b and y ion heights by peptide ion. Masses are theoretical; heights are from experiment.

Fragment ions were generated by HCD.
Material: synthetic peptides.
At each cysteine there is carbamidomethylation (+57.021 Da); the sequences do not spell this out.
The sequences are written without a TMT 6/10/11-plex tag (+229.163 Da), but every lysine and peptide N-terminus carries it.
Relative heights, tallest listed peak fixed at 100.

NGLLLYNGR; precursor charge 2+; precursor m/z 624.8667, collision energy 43
(175.119, 95) [y1]
(232.140, 18) [y2]
(344.213, 26) [b1]
(346.183, 10) [y3]
(401.235, 54) [b2]
(453.264, 4) [y8++]
(509.247, 15) [y4]
(514.319, 93) [b3]
(622.331, 14) [y5]
(627.403, 100) [b4]
(735.415, 8) [y6]
(740.487, 38) [b5]
(848.499, 5) [y7]
(905.520, 10) [y8]

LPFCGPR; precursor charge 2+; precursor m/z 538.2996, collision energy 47
(175.119, 19) [y1]
(272.172, 11) [y2]
(329.193, 14) [y3]
(343.254, 100) [b1]
(440.307, 9) [b2]
(489.224, 8) [y4]
(587.375, 15) [b3]
(636.292, 9) [y5]
(733.345, 33) [y6]
(747.406, 4) [b4]
(804.428, 3) [b5]

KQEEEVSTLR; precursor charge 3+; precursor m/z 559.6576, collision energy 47
(175.119, 100) [y1]
(288.203, 11) [y2]
(294.218, 10) [b1++]
(358.247, 10) [b2++]
(389.251, 8) [y3]
(422.768, 26) [b3++]
(476.283, 14) [y4]
(487.290, 44) [b4++]
(551.811, 80) [b5++]
(575.351, 19) [y5]
(587.428, 3) [b1]
(601.345, 15) [b6++]
(644.861, 8) [b7++]
(704.394, 11) [y6]
(833.436, 9) [y7]
(844.529, 2) [b3]
(962.479, 4) [y8]
(973.572, 3) [b4]
(1090.537, 6) [y9]
(1102.615, 3) [b5]

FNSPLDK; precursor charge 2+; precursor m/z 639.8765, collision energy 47
(376.276, 100) [y1]
(377.239, 52) [b1]
(491.282, 58) [b2]
(578.314, 22) [b3]
(604.387, 6) [y3]
(675.366, 2) [b4]
(701.440, 21) [y4]
(788.450, 9) [b5]
(902.514, 3) [y6]
(903.477, 6) [b6]